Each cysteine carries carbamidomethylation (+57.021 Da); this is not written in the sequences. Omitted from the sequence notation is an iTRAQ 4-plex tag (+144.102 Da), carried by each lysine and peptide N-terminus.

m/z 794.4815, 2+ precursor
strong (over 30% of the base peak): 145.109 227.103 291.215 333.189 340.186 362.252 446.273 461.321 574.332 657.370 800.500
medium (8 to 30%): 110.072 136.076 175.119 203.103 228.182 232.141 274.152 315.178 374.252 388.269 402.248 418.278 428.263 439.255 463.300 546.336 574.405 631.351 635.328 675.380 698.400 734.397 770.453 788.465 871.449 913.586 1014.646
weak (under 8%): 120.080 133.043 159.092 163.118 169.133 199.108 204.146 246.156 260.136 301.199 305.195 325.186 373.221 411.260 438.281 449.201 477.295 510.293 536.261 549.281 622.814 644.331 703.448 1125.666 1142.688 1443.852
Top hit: STLQTLPEIVAK, probability 99%
Modifications: only the fixed ones
Molecular formula: C66[13C]6H126N16[15N]2O21
Monoisotopic mass: 1586.9487 Da
Mass error: -0.2 ppm
Intensity explained: 72%
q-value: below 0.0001
Source protein: Mitochondrial proton/calcium exchanger protein (Letm1, Q9Z2I0)
Location: 434-445
Species: Mus musculus
Observed mass: 1586.948 Da
Order not fixed by the main ion series: none
Peak assignments:
y6 800.500
y1 291.215
y2 362.252
b5-18 657.370
b4 574.332
internal PE 227.103
y3 461.321
b3 446.273
internal LPE 340.186
b2 333.189
tag ion 145.109
b5 675.380
a3 418.278
y4 574.405
b1 232.141
b6-18 770.453
b6 788.465
y7 913.586
a4 546.336
internal PEIV 439.255
b3-18 428.263
b2-18 315.178
a1 204.146
internal PE-28 199.108
y5 703.448
y9 1142.688
a2 305.195
y9-17 1125.666
internal PEIVA 510.293

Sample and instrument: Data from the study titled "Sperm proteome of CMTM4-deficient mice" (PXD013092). The sample analysed here came from Mus musculus. Sample details: material: sperm; itraq mix: Cmtm4 knockout and wild type. Proteins were proteolysed with trypsin. MS used: Q Exactive.